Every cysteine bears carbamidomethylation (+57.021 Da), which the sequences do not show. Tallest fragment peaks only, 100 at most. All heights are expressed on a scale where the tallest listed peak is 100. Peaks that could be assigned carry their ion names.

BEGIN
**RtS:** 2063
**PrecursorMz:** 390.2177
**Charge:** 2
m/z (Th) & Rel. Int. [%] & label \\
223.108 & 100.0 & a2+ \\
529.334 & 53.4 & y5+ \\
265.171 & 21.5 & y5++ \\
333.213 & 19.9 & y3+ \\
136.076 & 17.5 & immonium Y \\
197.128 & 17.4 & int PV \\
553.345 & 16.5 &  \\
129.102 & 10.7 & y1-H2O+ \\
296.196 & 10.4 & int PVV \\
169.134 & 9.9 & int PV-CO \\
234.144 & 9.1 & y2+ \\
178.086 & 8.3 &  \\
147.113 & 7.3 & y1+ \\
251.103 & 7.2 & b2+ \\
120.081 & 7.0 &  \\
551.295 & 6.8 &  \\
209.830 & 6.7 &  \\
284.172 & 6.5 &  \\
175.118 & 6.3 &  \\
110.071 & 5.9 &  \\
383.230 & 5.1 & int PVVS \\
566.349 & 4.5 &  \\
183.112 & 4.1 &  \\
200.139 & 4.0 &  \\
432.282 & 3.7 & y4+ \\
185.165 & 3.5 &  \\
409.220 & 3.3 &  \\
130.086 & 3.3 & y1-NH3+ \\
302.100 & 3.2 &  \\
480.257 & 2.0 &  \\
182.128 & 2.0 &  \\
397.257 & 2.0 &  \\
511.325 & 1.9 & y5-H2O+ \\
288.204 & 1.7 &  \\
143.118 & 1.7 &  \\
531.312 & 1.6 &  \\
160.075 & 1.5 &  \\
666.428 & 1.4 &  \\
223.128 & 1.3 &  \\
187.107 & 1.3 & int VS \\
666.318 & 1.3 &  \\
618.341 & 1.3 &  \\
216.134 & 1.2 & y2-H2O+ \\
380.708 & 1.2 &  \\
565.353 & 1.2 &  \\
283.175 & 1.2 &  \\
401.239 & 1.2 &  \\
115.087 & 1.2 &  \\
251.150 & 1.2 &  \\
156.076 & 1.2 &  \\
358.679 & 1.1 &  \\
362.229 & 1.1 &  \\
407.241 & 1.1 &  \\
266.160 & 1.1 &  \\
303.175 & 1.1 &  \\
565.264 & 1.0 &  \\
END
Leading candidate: SYPVVSK
Match confidence: 99%
Other contenders: none found
Modifications: none
Calculated monoisotopic mass: 778.4225 Da
Precursor mass error: -2.1 ppm
Explained intensity: 72%
Backbone bonds with an ion: 5 of 6
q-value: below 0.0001
Protein match: Glycosyl transferase (BSQ49_04035, A0A3S6QN93)
Residues: 166-172

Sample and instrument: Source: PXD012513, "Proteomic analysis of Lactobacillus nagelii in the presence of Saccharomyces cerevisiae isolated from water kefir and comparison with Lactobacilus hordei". The digest was prepared with trypsin. Acquisition details: instrument Q Exactive HF, fragmentation HCD.